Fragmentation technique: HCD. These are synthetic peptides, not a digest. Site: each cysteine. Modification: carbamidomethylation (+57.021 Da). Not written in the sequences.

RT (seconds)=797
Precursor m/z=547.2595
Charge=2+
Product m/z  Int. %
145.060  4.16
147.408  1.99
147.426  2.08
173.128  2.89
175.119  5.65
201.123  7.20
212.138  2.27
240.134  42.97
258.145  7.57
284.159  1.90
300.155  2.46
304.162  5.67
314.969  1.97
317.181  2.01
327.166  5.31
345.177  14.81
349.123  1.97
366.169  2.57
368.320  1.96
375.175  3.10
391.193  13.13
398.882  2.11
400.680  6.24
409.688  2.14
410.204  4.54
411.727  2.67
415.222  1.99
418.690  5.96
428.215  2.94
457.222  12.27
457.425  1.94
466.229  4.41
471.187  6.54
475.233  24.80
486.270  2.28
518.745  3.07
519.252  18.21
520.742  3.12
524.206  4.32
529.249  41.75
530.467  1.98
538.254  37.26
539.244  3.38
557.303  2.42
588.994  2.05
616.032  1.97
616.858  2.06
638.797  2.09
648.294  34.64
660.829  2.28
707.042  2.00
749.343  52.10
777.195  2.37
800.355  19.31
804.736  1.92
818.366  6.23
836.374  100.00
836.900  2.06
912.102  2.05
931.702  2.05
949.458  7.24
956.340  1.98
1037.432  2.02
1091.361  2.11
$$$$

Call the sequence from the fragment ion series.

Precursor record: m/z 547.2595 | charge 2+ | neutral mass 1092.504 Da.

Start at 19.018 (water plus a proton) and follow the y series from the C-terminus:
y1 175.119: +156.101 = R
y2 304.162: +129.043 = E
y3 391.193: +87.031 = S
y4 519.252: +128.059 = Q
y5 648.294: +129.042 = E
y6 749.343: +101.049 = T
y7 836.374: +87.031 = S
y8 949.458: +113.084 = L/I
Intact peptide (MH+) less the final y ion: 144.05 = possibly G + S

b ladder from the N-terminus, baseline proton = 1.007:
b2 145.060: +144.053 = possibly G + S
b3 258.145: +113.085 = L/I
b4 345.177: +87.032 = S

Result: [gap 144.053]LSTEQSER, incomplete where a mass is shown. Mass does not tell L from I, so L stands for either.

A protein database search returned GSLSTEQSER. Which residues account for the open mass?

GS weighs 144.053, for the gap of 144.053.
Total: 1092.505 Da calculated, 1092.504 Da from the precursor.

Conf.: confident, 99%
What each peak is: y(1) at 175.12 | y(2) at 304.16 | y(3) at 391.19 | y(4) at 519.25 | y(5) at 648.29 | y(6) at 749.34 | y(6)^2 at 375.18 | y(7) at 836.37 | y(7)^2 at 418.69 | y(8) at 949.46 | y(8)^2 at 475.23 | y(9)^2 at 518.75 | b(2) at 145.06 | b(3) at 258.15 | b(4) at 345.18 | y(6)-H2O^2 at 366.17 | y(7)-H2O at 818.37 | y(7)-H2O^2 at 409.69 | y(8)-H2O^2 at 466.23 | b(3)-H2O at 240.13 | b(4)-H2O at 327.17 | b(5)-H2O at 428.22 | a(4) at 317.18 | precursor-H2O^2 at 538.25 | int SL-CO at 173.13 | int SL at 201.12